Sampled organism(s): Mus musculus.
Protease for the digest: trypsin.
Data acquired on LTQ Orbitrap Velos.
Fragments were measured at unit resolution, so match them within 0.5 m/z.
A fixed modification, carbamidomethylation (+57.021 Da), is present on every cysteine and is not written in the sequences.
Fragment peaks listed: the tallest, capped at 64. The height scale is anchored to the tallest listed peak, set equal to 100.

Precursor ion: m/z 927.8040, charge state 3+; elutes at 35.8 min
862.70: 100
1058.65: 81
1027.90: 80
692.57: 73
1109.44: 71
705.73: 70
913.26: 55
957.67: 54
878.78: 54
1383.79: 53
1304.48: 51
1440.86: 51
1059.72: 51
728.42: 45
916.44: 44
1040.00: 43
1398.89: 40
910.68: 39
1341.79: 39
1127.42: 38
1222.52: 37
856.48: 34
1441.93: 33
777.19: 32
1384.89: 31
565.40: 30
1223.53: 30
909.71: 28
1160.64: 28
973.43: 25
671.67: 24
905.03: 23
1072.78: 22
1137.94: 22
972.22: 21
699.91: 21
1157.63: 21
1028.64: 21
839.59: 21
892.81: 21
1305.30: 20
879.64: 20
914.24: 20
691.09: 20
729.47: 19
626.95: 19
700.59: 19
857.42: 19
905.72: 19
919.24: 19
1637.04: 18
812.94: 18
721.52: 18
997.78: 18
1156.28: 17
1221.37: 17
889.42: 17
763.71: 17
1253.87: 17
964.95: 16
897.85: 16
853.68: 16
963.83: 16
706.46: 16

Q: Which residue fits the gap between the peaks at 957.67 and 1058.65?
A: The distance between the peaks is 100.98, which fits the residue mass of threonine (T), 101.05.

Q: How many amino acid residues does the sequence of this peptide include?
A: 26 residues.

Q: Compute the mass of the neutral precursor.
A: 2780.390 Da, which is the difference m/z − 1.00728 multiplied by 3.

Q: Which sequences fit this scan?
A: GLSRQPSLSAACLGPEVTTQYGGLYR (99%)

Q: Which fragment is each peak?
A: [(565.40, "y5"), (728.42, "y6 +Y"), (856.48, "y7 +Q"), (957.67, "y8 +T"), (1058.65, "y9 +T"), (1157.63, "y10 +V"), (1383.79, "y12 +PE"), (692.57, "y12++"), (1440.86, "y13 +G"), (972.22, "y18++"), (1028.64, "y19++ +L"), (839.59, "b8"), (997.78, "b10 +SA"), (1341.79, "b13 +ACL"), (671.67, "b13++"), (1398.89, "b14 +G"), (699.91, "b14++"), (812.94, "b16++ +PE"), (862.70, "b17++ +V"), (913.26, "b18++ +T"), (963.83, "b19++ +T"), (1027.90, "b20++ +Q"), (1109.44, "b21++ +Y"), (1137.94, "b22++ +G"), (1222.52, "b24++ +GL"), (1304.48, "b25++ +Y"), (1253.87, "y23-H2O++"), (691.09, "b14-H2O++"), (853.68, "b17-H2O++"), (729.47, "y6 13C"), (1059.72, "y9 13C"), (1384.89, "y12 13C"), (1441.93, "y13 13C")]

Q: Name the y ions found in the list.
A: y5, y6, y7, y8, y9, y10, y12, y13, y18 and y19.

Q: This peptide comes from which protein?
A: Acylamino-acid-releasing enzyme (Apeh, Q8R146), residues 19 to 44.

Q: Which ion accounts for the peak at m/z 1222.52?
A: Identity of m/z 1222.52: b24++ - the first 24 residues (GLSRQPSLSAACLGPEVTTQYGGL), charge 2+.